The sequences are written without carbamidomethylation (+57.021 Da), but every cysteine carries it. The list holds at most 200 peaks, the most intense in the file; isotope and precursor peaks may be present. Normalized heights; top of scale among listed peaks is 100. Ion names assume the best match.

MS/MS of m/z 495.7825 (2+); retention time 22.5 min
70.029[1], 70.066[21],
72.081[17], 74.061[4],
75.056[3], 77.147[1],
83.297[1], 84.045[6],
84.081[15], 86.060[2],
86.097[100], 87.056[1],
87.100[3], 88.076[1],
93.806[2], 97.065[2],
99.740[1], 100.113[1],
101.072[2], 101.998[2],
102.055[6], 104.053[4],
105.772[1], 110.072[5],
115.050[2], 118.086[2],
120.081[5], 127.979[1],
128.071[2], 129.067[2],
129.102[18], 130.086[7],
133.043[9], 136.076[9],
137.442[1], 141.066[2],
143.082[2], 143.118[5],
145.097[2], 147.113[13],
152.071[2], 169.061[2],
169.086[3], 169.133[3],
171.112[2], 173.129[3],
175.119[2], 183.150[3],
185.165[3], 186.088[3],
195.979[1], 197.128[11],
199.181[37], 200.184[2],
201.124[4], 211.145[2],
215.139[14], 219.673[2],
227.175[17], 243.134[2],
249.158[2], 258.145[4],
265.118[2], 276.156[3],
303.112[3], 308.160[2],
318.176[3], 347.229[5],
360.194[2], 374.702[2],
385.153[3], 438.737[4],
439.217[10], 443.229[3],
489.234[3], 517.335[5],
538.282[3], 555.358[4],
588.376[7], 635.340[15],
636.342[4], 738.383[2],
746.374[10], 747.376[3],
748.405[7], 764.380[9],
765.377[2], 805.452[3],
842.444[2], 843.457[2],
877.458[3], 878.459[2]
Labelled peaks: 147.11: y(1) +K; 276.16: y(2) +E; 439.22: y(3) +Y; 538.28: y(4) +V; 635.34: y(5) +P; 318.18: y(5)(2+); 764.38: y(6) +E; 877.46: y(7) +L; 227.18: b(2) +LL; 129.10: y(1)-H2O; 130.09: y(1)-NH3; 258.15: y(2)-H2O; 746.37: y(6)-H2O; 199.18: a(2); 169.13: int. PV-CO; 197.13: int. PV; 215.14: int. LE-CO; 243.13: int. LE; 360.19: int. PVY; 489.23: int. EPVY; 70.07: immonium P; 72.08: immonium V; 84.05: immonium E-H2O; 84.08: immonium K-NH3; 86.10: immonium L/I; 102.06: immonium E; 136.08: immonium Y; 87.10: immonium L/I 13C; 200.18: a(2) 13C; 636.34: y(5) 13C; 747.38: y(6)-H2O 13C; 765.38: y(6) 13C; 878.46: y(7) 13C
Best hit: LLEPVYEK - 99%
PTMs: none
Chemical formula: C47H75N9O14
Theoretical neutral mass: 989.5433 Da
Precursor error: +7.2 ppm
Matched intensity: 70%
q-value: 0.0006
Protein match: Transaldolase (ANACAC_00433, B0MA59)
Location: 99-106
Protein's organism: Anaerostipes caccae
Neutral mass: 989.550 Da

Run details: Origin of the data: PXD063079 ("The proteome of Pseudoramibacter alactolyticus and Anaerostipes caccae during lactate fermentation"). Species in the dataset: Anaerostipes caccae and Pseudoramibacter alactolyticus. Sample conditions: material: cells; time: mid-exponential phase. Proteolysis was carried out with trypsin. These are HCD spectra acquired on Q Exactive.